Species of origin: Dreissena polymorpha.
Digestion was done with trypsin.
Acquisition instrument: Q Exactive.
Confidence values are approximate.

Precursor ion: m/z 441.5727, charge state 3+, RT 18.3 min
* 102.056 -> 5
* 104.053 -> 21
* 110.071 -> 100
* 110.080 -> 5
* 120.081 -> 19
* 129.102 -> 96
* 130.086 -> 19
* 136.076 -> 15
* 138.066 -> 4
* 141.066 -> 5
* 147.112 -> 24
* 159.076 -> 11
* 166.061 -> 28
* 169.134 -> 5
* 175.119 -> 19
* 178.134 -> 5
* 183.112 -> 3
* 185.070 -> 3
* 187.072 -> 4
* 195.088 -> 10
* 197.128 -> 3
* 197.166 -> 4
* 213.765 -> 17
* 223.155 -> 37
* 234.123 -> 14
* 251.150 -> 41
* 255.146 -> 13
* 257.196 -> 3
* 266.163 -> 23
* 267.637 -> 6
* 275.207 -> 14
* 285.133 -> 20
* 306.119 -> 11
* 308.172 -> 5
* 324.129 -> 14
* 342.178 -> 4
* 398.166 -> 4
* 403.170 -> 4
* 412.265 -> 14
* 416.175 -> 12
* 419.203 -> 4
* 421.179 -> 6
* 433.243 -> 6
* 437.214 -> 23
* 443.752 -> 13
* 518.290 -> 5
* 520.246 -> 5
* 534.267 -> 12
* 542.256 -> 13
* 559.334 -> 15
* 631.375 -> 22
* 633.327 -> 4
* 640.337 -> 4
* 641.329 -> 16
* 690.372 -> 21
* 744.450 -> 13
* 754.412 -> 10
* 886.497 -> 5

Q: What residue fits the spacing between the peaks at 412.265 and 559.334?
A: The gap equals 147.069 and corresponds to phenylalanine (F), which has a residue mass of 147.068.

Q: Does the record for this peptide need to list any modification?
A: No, none.

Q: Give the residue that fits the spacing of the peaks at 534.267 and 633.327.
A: gap=99.060; residue=valine (V); residue mass=99.068

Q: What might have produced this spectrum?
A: IHGEPVMFHKK
Chance of being right: 99%

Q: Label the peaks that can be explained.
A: 102.056 = immonium E | 104.053 = immonium M | 110.071 = immonium H | 120.081 = immonium F | 129.102 = y1-H2O+ | 130.086 = y1-NH3+ | 147.112 = y1+ | 159.076 = internal GE-CO | 169.134 = internal PV-CO | 187.072 = internal GE | 195.088 = internal HG | 197.128 = internal PV | 223.155 = a2+ | 251.150 = b2+ | 257.196 = y2-H2O+ | 266.163 = internal HK | 267.637 = b5++ | 275.207 = y2+ | 285.133 = internal FH | 306.119 = internal HGE-H2O | 308.172 = b3+ | 324.129 = internal HGE | 412.265 = y3+ | 416.175 = internal MFH | 419.203 = b4-H2O+ | 421.179 = internal HGEP | 437.214 = b4+ | 443.752 = y7++ | 534.267 = b5+ | 559.334 = y4+ | 633.327 = b6+ | 690.372 = y5+ | 886.497 = y7+

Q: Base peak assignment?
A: Ion: immonium H. m/z: 110.071. Corresponds to the immonium ion of histidine.

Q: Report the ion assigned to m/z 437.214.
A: mz=437.214; ion=b4+; description=the first 4 residues (IHGE), charge 1+

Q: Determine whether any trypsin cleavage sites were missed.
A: Count: 1. Location: after K10.

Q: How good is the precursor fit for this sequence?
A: The theoretical value, m/z 441.5728, yields a relative error of -0.2 ppm.